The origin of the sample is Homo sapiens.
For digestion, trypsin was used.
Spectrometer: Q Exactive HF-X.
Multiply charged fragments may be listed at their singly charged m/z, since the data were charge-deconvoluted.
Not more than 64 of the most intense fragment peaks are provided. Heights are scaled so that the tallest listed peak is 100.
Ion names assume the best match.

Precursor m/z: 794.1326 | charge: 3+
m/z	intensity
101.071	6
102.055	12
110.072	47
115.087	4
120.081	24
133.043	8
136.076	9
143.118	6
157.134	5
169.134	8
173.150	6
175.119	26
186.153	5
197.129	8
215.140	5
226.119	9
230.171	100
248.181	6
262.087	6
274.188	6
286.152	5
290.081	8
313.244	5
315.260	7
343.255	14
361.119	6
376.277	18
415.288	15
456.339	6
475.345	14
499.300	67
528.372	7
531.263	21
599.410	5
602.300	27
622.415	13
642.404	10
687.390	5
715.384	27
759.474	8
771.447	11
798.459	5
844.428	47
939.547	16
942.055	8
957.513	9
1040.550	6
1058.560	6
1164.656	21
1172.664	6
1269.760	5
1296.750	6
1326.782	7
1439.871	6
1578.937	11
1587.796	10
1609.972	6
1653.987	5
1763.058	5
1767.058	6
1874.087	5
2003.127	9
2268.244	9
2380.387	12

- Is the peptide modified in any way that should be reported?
  Yes. What should be reported: a TMT 6/10/11-plex tag on the N-terminus and a TMT 6/10/11-plex tag on K10.

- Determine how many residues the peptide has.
  The peptide is 17 residues long.

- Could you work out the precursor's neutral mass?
  By the relation M = (m/z − 1.00728) × 3, M is 2379.376 Da.

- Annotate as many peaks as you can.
  175.119 → y1
499.300 → y4
1296.750 → y9
343.255 → b1
456.339 → b2
642.404 → b4
771.447 → b5
1653.987 → b11
1767.058 → b12
286.152 → y2-NH3
315.260 → a1
2380.387 → precursor
798.459 → int(PK(tmt)DID)
101.071 → Imm-Q
102.055 → Imm-E
230.171 → tag ion

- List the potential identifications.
  (tmt)-LLADELISPK(tmt)DIDPVQR (confidence 0.99)

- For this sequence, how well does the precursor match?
  By calculation the m/z is 794.1332, which means an error of -0.8 ppm.

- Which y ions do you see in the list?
  y1, y4 and y9.

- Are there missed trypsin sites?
  n = 1; after K10.

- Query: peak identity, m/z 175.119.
  That's y1 at m/z 175.119, in other words the last residue (R), charge 1+.